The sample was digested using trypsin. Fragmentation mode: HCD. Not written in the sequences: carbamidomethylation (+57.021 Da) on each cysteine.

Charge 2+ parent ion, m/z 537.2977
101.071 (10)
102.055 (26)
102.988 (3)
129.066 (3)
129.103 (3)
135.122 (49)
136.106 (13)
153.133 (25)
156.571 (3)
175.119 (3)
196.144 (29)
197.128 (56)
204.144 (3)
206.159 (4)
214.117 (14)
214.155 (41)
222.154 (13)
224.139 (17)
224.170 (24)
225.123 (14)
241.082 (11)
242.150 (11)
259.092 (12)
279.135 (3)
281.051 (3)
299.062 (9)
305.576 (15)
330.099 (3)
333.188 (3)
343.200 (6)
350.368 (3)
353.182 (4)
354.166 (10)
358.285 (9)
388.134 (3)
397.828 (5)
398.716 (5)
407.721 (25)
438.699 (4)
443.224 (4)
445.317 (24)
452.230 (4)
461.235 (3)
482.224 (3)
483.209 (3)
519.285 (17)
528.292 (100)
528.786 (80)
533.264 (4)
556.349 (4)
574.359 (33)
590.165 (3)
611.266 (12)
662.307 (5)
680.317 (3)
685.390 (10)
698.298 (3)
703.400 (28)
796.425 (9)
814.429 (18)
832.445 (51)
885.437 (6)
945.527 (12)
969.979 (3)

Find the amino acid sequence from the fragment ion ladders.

Neutral precursor mass: 1072.581 Da, from m/z 537.2977 at charge 2+.

From a start of water plus a proton (19.018), the y ions read from the C-terminal end:
y1 153.133: +134.115 = K(+6.02)
y2 224.170: +71.037 = A
y3 358.285: +134.115 = K(+6.02)
y4 445.317: +87.032 = S
y5 574.359: +129.042 = E
y6 703.400: +129.041 = E
y7 832.445: +129.045 = E
y8 945.527: +113.082 = L/I
Remaining mass between the last y ion and MH+: 128.06 = Q

The peptide matched here is QLEEESK[Label:13C(6)]AK[Label:13C(6)]; its mass is calculated as 1072.580 Da. The mass differences alone cannot distinguish L from I.

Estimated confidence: confident
Peak annotations: {"101.071": "a1", "102.055": "imm. E", "135.122": "y1-H2O", "136.106": "y1-NH3", "153.133": "y1", "204.144": "internal SK[Label:13C(6)]-H2O", "206.159": "y2-H2O", "214.155": "a2", "222.154": "internal SK[Label:13C(6)]", "224.139": "b2-H2O", "224.170": "y2", "225.123": "b2-NH3", "241.082": "internal EE-H2O", "242.150": "b2", "259.092": "internal EE", "343.200": "a3", "353.182": "b3-H2O", "354.166": "b3-NH3", "358.285": "y3", "388.134": "internal EEE", "407.721": "y7-H2O²⁺", "445.317": "y4", "452.230": "b8-H2O²⁺", "461.235": "b8²⁺", "482.224": "b4-H2O", "483.209": "b4-NH3", "528.292": "precursor-H2O²⁺", "528.786": "precursor-NH3²⁺", "556.349": "y5-H2O", "574.359": "y5", "611.266": "b5-H2O", "685.390": "y6-H2O", "698.298": "b6-H2O", "703.400": "y6", "814.429": "y7-H2O", "832.445": "y7", "945.527": "y8"}